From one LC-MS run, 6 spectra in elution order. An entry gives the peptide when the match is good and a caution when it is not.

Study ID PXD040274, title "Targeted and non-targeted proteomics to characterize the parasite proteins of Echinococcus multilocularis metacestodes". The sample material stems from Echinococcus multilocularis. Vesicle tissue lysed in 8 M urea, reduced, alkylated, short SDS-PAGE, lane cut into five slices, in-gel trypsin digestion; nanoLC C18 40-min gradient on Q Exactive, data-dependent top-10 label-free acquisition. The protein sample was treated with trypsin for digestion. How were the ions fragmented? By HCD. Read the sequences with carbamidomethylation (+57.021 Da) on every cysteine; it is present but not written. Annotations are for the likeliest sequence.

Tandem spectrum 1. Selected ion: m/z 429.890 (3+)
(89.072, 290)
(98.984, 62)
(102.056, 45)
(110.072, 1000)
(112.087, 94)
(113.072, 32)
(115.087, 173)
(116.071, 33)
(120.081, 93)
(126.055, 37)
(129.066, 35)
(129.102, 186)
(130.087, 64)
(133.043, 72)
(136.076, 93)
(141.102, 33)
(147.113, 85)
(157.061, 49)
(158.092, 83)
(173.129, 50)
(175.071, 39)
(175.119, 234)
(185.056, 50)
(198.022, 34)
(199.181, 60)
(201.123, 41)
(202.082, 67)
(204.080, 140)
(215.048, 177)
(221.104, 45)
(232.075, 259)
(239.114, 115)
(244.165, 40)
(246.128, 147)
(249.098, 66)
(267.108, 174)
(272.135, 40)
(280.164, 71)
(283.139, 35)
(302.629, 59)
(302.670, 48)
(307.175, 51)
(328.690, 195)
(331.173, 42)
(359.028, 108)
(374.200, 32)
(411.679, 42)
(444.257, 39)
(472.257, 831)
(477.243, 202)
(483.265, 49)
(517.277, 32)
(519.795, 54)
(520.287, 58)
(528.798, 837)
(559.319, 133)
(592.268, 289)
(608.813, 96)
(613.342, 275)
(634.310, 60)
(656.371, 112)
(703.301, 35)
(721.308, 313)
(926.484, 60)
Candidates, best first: unassigned

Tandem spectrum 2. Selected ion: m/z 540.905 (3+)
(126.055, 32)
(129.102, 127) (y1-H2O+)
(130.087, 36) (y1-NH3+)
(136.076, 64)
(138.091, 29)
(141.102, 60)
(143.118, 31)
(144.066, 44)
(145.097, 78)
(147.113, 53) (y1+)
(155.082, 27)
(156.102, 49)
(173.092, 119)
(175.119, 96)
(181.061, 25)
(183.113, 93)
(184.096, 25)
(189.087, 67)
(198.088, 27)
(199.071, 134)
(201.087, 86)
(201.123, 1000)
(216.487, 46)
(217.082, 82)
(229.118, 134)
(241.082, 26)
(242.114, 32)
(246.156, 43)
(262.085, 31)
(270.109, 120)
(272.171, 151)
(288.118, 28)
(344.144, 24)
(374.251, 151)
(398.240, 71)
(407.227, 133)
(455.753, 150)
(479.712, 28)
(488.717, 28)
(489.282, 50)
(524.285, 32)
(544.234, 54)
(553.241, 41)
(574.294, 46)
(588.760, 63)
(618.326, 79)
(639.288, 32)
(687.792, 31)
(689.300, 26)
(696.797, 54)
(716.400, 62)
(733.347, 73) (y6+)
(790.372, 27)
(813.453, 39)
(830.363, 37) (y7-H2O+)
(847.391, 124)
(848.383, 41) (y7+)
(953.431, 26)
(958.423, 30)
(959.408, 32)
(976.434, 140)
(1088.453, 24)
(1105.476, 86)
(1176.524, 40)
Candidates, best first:
  MTSSQHTDSEPCLK	0.35

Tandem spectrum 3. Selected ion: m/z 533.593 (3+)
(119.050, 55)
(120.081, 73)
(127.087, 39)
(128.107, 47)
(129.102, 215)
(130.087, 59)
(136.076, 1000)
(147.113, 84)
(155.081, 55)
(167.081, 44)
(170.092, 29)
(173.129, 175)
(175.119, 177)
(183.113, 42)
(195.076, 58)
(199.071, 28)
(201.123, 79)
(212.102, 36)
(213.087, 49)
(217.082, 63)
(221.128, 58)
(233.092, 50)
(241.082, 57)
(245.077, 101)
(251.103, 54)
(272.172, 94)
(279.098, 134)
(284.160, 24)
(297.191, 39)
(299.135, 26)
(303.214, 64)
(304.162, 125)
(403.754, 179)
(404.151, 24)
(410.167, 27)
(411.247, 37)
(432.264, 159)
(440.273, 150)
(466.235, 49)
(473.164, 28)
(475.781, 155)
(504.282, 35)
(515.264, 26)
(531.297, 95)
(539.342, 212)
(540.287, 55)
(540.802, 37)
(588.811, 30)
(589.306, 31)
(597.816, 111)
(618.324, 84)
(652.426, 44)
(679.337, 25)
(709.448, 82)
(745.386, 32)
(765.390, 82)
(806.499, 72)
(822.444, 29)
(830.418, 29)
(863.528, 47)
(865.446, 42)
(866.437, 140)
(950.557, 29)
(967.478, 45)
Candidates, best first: no confident match
Part of the spectrum fits: VTTFNTVER, 2+, precursor 533.78. Ions: y1+ 175.119, b2+ 201.123, y2+ 304.162, y4+ 504.282, y5+ 618.324, y6+ 765.390, y7+ 866.437, y8+ 967.478

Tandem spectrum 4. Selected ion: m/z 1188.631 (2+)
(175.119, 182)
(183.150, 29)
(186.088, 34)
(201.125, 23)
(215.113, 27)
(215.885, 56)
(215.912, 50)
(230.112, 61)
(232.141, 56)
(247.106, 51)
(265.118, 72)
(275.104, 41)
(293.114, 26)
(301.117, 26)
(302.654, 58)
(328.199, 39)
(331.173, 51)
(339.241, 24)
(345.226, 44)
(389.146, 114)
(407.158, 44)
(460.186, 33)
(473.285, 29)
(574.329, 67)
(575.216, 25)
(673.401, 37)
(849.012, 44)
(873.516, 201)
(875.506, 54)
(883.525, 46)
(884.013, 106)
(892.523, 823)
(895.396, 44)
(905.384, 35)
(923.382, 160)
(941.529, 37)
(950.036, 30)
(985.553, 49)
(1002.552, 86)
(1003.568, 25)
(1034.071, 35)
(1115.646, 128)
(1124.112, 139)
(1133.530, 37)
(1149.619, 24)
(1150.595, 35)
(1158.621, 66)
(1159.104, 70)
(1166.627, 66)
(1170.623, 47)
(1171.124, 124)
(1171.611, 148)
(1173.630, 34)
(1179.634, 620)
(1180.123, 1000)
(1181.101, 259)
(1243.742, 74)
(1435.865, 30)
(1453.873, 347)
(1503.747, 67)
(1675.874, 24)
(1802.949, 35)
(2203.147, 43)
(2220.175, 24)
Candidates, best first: unknown

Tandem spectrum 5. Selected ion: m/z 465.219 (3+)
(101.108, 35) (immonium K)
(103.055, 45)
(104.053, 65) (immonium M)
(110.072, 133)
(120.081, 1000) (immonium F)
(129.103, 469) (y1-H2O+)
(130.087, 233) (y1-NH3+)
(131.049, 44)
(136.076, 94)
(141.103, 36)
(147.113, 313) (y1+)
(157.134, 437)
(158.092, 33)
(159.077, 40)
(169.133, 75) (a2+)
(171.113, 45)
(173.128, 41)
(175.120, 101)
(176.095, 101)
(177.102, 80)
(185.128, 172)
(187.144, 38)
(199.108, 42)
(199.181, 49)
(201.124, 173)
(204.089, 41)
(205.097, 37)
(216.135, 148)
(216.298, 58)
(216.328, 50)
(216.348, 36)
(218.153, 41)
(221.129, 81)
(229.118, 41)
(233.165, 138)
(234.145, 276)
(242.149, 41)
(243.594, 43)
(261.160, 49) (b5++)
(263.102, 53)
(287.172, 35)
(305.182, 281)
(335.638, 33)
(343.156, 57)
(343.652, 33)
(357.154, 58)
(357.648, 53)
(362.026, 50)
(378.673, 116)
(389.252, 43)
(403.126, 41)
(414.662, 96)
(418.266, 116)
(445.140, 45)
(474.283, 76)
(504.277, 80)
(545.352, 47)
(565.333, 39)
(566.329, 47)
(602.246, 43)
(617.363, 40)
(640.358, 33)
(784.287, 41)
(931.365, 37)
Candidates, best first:
  VPAPRFSDM(+15.99)DDK	0.35
  VTSWGGWGPCSAK at M+1	0.15

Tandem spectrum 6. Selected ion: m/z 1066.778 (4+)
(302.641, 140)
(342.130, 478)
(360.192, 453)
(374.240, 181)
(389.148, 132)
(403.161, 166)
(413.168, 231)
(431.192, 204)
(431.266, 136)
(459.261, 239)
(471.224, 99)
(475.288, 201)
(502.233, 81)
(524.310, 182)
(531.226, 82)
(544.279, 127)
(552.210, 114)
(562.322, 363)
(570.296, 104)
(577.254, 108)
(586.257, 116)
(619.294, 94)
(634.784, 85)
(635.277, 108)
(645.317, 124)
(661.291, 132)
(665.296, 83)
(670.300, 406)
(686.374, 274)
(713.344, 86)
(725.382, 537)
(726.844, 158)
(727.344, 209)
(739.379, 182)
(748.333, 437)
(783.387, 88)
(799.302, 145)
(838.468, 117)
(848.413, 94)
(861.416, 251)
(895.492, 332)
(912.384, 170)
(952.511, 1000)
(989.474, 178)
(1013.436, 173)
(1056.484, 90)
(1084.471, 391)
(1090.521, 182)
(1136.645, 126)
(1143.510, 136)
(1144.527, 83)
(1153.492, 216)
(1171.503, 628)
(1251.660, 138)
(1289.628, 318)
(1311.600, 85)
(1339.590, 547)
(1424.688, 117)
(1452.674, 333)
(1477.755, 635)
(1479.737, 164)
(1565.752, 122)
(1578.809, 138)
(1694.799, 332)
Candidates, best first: no peptide assigned